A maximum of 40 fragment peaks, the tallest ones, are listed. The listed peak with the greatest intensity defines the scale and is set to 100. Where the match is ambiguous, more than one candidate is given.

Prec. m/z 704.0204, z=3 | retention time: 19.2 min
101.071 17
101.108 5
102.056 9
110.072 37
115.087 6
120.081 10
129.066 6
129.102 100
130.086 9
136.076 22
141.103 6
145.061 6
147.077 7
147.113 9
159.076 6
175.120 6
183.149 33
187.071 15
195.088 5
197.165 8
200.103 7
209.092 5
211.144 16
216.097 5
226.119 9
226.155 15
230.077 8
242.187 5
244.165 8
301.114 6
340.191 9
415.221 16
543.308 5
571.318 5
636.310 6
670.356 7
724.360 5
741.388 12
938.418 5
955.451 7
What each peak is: -
Top hit: unassigned

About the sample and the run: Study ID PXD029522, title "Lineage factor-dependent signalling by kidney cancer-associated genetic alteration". Source organism: Homo sapiens. Sample conditions: material: cells; health: clear cell renal cell carcinoma; treatment: anti-HIF2A pull-down. The peptides come from proteins digested with trypsin. Acquired on Q Exactive with HCD.